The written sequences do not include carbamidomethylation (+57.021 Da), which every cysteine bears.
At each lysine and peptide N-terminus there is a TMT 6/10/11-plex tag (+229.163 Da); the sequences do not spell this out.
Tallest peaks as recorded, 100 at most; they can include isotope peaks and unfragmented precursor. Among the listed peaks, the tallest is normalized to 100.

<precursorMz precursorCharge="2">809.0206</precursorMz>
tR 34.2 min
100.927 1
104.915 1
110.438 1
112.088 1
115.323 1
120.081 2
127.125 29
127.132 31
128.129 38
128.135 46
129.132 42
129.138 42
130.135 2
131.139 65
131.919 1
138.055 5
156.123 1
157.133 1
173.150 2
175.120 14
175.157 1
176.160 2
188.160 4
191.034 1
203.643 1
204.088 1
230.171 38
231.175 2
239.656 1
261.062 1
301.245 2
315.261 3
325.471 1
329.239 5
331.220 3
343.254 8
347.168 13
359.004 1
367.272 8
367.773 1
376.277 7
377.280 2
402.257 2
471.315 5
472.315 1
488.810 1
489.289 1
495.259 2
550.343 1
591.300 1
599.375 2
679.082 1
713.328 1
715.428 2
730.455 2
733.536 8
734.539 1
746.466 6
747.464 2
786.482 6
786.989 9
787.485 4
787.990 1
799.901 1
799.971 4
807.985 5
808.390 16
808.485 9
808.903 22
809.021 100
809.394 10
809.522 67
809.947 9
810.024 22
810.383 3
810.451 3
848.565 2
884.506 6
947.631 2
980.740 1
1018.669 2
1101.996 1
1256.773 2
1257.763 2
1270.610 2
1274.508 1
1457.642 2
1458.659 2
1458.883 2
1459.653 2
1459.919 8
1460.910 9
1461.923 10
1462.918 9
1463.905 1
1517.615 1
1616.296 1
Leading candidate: IQQAVDKK (99%)
Mods: only the fixed ones
Formula: C64[13C]12H132N15[15N]3O19
Mass error: +2.3 ppm
Explained intensity: 69%
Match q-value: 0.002
Measured neutral mass: 1616.027 Da
Fragment annotation: 376.277: y1, 733.536: y2, 848.565: y3, 947.631: y4, 1018.669: y5, 343.254: b1, 471.315: b2, 599.375: b3, 884.506: b6, 1256.773: y7-18, 1257.763: y7-17, 315.261: a1, 809.021: precursor^2, 230.171: tag ion, 127.125: reporter ion, 127.132: reporter ion, 128.129: reporter ion, 128.135: reporter ion, 129.132: reporter ion, 129.138: reporter ion, 130.135: reporter ion, 131.139: reporter ion, 231.175: tag ion 13C, 377.280: y1 13C, 472.315: b2 13C, 734.539: y2 13C, 809.522: precursor^2 13C, 810.024: precursor^2 13C2

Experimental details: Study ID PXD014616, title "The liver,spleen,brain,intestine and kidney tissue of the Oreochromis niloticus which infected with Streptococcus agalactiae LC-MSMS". The specimen is from Oreochromis niloticus niloticus. Sample details: fraction: 5. Digestion of the proteins employed trypsin. Instrument = Q Exactive; fragmentation = HCD.